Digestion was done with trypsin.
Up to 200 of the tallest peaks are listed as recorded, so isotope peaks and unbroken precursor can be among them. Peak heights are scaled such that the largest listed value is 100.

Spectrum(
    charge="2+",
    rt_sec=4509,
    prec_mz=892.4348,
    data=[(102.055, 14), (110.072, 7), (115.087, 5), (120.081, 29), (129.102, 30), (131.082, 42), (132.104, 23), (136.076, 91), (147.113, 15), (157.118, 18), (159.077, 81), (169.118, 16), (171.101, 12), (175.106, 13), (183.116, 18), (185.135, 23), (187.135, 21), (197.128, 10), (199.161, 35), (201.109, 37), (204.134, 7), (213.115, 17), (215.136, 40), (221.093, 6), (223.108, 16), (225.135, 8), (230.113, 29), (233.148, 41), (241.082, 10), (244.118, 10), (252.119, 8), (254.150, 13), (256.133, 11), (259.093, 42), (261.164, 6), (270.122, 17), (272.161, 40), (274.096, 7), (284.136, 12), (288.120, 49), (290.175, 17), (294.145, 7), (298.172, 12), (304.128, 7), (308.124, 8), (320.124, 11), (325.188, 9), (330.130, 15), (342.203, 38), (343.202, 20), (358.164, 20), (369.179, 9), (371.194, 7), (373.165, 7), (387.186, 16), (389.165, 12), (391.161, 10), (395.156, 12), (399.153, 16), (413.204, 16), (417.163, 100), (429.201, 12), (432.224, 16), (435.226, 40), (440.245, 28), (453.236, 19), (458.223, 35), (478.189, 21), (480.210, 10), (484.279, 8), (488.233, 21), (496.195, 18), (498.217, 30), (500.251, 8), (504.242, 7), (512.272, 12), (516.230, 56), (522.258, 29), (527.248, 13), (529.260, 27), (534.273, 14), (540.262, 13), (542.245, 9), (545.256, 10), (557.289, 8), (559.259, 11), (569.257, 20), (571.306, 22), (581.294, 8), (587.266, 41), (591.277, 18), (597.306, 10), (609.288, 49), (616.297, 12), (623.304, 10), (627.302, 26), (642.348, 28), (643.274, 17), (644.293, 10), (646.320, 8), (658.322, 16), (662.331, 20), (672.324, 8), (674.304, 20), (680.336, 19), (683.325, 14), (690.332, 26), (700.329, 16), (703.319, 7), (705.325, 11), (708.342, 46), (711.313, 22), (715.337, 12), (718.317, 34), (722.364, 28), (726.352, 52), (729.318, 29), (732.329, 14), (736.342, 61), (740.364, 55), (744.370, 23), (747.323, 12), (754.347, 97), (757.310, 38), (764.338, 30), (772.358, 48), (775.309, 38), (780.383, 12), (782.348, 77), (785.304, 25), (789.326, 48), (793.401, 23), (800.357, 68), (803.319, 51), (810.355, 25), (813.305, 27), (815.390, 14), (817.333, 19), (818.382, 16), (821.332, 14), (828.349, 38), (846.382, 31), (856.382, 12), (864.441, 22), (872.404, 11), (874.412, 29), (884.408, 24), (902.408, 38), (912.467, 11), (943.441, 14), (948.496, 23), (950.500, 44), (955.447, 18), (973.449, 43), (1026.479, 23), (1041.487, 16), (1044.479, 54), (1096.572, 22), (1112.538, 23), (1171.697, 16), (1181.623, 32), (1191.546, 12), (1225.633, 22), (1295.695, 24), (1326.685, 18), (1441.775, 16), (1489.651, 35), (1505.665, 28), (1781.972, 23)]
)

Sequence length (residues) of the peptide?
Residues: 18.

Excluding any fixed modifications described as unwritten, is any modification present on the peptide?
Negative.

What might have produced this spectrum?
SAEEVASDIAALSSYGTI
Probability correct: 0.99

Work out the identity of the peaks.
132.104 is y1, 233.148 is y2, 290.175 is y3, 453.236 is y4, 540.262 is y5, 627.302 is y6, 159.077 is b2, 288.120 is b3, 417.163 is b4, 516.230 is b5, 587.266 is b6, 674.304 is b7, 789.326 is b8, 902.408 is b9, 973.449 is b10, 1044.479 is b11, 215.136 is y2-H2O, 272.161 is y3-H2O, 435.226 is y4-H2O, 522.258 is y5-H2O, 609.288 is y6-H2O, 722.364 is y7-H2O, 793.401 is y8-H2O, 864.441 is y9-H2O, 399.153 is b4-H2O, 498.217 is b5-H2O, 569.257 is b6-H2O, 884.408 is b9-H2O, 955.447 is b10-H2O, 1026.479 is b11-H2O, 131.082 is a2, 389.165 is a4, 488.233 is a5, 874.412 is a9, 308.124 is SYG internal, 330.130 is AEE internal, 358.164 is EEV internal, 371.194 is DIAA internal, 387.186 is EVAS internal, 395.156 is SSYG internal, 429.201 is AEEV internal, 102.055 is immonium E, 136.076 is immonium Y

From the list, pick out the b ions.
b2, b3, b4, b5, b6, b7, b8, b9, b10 and b11.